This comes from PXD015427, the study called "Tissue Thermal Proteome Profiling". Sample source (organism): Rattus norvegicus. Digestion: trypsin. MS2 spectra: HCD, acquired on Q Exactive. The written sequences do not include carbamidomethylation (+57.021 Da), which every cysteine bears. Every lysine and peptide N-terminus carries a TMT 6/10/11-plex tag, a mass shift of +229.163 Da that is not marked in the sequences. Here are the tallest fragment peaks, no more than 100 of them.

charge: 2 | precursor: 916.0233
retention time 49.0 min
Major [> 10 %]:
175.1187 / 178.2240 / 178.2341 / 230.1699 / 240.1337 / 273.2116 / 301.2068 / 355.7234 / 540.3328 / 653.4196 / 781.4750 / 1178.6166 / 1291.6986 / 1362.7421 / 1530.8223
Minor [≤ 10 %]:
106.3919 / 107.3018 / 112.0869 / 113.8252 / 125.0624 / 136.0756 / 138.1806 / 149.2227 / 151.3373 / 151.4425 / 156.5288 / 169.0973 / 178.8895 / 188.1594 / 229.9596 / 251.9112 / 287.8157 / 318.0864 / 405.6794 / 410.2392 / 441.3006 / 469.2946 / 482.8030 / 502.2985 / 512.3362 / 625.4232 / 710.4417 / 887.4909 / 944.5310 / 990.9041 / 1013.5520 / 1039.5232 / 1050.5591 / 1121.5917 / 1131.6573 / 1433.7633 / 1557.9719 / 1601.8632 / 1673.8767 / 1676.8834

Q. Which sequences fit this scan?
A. APAAIGAYSQAVLVDR (90%)

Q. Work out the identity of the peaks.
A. 112.0869 imm(R-NH3); 136.0756 imm(Y); 169.0973 internal PA; 175.1187 y(1); 230.1699 whole tag; 240.1337 internal PAA; 273.2116 a(1); 301.2068 b(1); 410.2392 internal PAAIG; 441.3006 a(3); 469.2946 b(3); 502.2985 y(4); 512.3362 a(4); 540.3328 b(4); 625.4232 a(5); 653.4196 b(5); 710.4417 b(6); 781.4750 b(7); 887.4909 y(8); 944.5310 b(8); 1013.5520 b(9)-H2O; 1050.5591 y(9); 1121.5917 y(10); 1178.6166 y(11); 1291.6986 y(12); 1362.7421 y(13); 1433.7633 y(14); 1530.8223 y(15)